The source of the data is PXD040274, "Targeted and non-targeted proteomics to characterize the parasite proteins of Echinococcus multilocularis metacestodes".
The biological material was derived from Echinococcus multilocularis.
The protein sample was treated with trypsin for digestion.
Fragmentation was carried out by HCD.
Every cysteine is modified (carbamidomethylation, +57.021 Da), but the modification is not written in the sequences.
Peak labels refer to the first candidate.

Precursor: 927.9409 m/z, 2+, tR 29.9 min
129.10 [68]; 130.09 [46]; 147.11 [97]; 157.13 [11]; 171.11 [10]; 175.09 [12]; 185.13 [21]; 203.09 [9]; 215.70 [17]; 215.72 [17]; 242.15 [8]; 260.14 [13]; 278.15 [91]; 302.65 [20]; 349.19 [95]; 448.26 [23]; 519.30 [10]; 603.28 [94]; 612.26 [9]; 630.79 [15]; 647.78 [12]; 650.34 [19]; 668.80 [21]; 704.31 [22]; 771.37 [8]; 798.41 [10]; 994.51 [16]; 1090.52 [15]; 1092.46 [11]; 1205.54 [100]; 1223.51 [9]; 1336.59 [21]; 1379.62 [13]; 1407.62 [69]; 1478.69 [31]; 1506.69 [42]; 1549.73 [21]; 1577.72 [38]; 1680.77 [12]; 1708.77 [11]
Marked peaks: 129.10 -> y1-18 | 130.09 -> y1-17 | 147.11 -> y1 | 157.13 -> a2 | 171.11 -> internal-AV | 175.09 -> internal-MA-28 | 185.13 -> b2 | 203.09 -> internal-MA | 242.15 -> internal-AVA | 260.14 -> y2-18 | 278.15 -> y2 | 349.19 -> y3 | 448.26 -> y4 | 519.30 -> y5 | 603.28 -> b10^2 | 650.34 -> y6 | 668.80 -> b11^2 | 704.31 -> b12^2 | 798.41 -> b7 | 1090.52 -> b9 | 1205.54 -> b10 | 1336.59 -> b11 | 1379.62 -> a12 | 1407.62 -> b12 | 1478.69 -> a13 | 1506.69 -> b13 | 1549.73 -> a14 | 1577.72 -> b14 | 1680.77 -> a15 | 1708.77 -> b15
Rank 1: LAEQAERYEDMAVAMK
P(correct): 0.99
Other possibilities: n/a
Chemical formula: C78H127N21O27S2 | Calculated monoisotopic mass: 1853.8652 Da | Error: +1.1 ppm | Intensity explained: 89% | Bonds covered: 9 of 15 | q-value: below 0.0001